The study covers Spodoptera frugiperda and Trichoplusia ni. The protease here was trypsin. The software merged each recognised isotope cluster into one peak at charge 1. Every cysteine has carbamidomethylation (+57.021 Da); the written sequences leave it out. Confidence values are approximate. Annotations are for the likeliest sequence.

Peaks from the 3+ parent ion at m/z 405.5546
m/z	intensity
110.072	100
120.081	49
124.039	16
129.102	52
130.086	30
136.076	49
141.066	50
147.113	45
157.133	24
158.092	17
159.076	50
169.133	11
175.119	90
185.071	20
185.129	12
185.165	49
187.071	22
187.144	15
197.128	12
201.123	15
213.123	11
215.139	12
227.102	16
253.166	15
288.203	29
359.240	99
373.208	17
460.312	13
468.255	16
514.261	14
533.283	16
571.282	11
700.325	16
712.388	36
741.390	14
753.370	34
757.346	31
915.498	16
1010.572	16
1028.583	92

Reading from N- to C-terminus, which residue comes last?
Arginine (R)

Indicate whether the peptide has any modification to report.
No, nothing to report.

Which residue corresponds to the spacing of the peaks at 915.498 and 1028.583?
A residue mass of 113.084, that of leucine or isoleucine (L/I), matches the observed gap of 113.085.

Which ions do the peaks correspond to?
{"175.119": "y1", "288.203": "y2", "359.240": "y3", "915.498": "y8", "1028.583": "y9", "187.071": "b2", "700.325": "b6", "757.346": "b7", "158.092": "y1-17", "741.390": "y7-18", "1010.572": "y9-18", "159.076": "a2", "514.261": "internal-LRED"}

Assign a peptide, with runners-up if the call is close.
GELREDGVALR
Assignment confidence: 99%
Other candidates: -

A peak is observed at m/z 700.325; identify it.
The signal at m/z 700.325 corresponds to b6, namely the first 6 residues (GELRED), charge 1+.

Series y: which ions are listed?
y1, y2, y3, y8 and y9.